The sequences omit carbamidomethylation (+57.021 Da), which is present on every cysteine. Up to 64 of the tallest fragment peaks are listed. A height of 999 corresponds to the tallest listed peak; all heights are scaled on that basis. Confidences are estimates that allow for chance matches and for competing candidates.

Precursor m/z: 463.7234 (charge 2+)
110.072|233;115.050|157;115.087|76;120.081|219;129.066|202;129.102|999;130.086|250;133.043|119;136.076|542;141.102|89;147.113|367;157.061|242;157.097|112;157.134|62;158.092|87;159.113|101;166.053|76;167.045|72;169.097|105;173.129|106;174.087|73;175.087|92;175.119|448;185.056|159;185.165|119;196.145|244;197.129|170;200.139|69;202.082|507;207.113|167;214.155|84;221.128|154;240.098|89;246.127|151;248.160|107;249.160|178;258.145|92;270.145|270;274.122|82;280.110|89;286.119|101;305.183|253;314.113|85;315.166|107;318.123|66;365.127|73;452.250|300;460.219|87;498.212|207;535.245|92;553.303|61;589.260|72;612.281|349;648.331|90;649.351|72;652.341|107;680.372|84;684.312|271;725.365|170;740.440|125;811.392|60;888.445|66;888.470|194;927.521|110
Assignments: y1 +K 147.113 | y2 +T 248.160 | y3 +G 305.183 | y4 +F 452.250 | y5 +C 612.281 | y6 +I 725.365 | b2 +SN 202.082 | b3 +I 315.166 | y1-H2O 129.102 | y1-NH3 130.086 | b2-NH3 185.056 | a2 174.087 | CFG internal 365.127 | F immonium 120.081 | C(cam) immonium 133.043
Likeliest peptide: SNICFGTK (0.99)
Mods: only the fixed ones
Calculated mass: 925.4328 Da
Precursor error: -0.5 ppm
Share of listed intensity explained: 38%
Order taken from the database: S1-N2

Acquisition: Species in the dataset: Spodoptera frugiperda and Trichoplusia ni. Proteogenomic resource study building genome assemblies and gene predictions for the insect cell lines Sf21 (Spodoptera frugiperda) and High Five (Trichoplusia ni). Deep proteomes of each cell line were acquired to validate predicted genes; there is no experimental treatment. The sample: strain: Sf21; material: cells; extract: tryptic peptides, high pH reversed-phase prefractionated; method: MaxQuant Andromeda peak list, HCD FTMS. The proteins underwent trypsin digestion. Charge deconvolution was applied to those fragments whose charge was readable.